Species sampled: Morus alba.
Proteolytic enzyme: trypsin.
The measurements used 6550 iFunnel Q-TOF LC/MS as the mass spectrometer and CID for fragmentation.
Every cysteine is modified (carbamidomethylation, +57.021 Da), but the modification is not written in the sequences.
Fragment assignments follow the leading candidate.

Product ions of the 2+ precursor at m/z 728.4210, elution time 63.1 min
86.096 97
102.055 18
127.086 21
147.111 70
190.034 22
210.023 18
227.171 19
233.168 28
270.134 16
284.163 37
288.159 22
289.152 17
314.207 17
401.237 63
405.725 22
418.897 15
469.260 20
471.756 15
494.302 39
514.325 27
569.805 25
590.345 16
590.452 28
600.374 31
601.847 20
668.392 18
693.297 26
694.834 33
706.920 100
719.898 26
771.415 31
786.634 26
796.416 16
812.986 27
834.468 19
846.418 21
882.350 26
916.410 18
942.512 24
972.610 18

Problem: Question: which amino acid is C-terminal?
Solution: The residue is lysine (K).

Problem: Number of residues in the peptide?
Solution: The peptide is 12 residues long.

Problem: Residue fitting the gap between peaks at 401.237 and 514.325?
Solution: The separation is 113.088, consistent with leucine or isoleucine (L/I) at residue mass 113.084.

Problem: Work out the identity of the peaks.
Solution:
imm L/I 86.096
y1 147.111
b3 288.159
internal-SLL 314.207
b4 401.237
y7^2 471.756
y4 494.302
b5 514.325
b6-NH3 668.392
precursor-NH3^2 719.898
y6 771.415
y7 942.512

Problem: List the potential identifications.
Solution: SSLLIK(carb)YNPIHK, good

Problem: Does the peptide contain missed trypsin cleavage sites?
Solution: Missed cleavages: none.

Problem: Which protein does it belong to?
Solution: glutathione transferase (L484_023665, W9S5P8, Morus notabilis), residues 41 to 52; the same sequence is also encoded elsewhere (other genes: 2).

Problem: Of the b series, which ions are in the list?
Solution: b3, b4 and b5.